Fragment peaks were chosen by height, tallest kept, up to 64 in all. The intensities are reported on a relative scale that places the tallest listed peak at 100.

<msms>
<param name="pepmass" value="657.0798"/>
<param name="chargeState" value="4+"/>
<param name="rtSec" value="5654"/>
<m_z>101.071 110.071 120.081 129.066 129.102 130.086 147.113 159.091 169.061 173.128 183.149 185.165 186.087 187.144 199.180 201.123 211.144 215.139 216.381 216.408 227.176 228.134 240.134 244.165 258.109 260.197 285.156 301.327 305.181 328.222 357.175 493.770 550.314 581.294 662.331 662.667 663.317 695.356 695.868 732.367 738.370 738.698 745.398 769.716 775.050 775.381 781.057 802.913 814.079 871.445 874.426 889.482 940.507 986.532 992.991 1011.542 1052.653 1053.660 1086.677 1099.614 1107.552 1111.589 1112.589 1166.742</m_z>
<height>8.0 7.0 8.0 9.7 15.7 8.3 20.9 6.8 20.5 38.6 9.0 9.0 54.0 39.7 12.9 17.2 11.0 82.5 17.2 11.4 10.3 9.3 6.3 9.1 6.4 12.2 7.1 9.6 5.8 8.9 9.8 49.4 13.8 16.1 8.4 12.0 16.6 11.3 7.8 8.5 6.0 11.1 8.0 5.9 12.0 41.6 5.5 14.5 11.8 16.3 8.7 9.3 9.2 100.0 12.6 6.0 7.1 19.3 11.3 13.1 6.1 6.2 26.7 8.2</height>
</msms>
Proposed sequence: GQVQEVGWHDVAGWLGRGGSMLGTK
Certainty: probable
Alternatives: nothing close
Modifications: none; Mass error: -0.6 ppm; Share of listed intensity explained: 33%; Cleavages seen: 11 of 24; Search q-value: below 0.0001; Protein: ATP-dependent 6-phosphofructokinase, liver type (Pfkl, P12382); Precursor neutral mass: 2624.290 Da; Order not fixed by the main ion series: G1-Q2, G7-W8, A12-L22, G23-T24
Ions assigned:
b2 186.09
y1 147.11
b2-NH3 169.06
y4-NH3++ 201.12
y17++ 871.45
y17+++ 581.29
y1-H2O 129.10
y16++ 802.91
y19++ 992.99
y19+++ isotope 662.67
y23+++ 814.08
y20+++ 695.36
y21+++ isotope 738.70
internal VQE 357.18
internal VAG 228.13
y8-H2O 732.37
y19+++ 662.33
y1-NH3 130.09
imm(Q) 101.07
y15++ 745.40
y14++ 695.87
b3 285.16
imm(H) 110.07
imm(W) 159.09
y21+++ 738.37
y3 305.18
y22+++ 781.06
Probably co-isolated: TIIPLISQCTPK [z=2] - b2 215.14, y2 244.17, b3 328.22, y6 663.32, y8 889.48, y9 986.53, y10 1099.61

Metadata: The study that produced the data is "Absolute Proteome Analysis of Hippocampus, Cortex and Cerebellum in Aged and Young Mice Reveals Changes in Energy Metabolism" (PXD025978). This one is from Mus musculus. Recorded for this sample: strain: C57BL/10J; extract: SDS lysate, MED FASP LysC and trypsin digest. Peptides were generated by digestion with trypsin. Peptides were fragmented with HCD and the spectra were recorded on Q Exactive HF.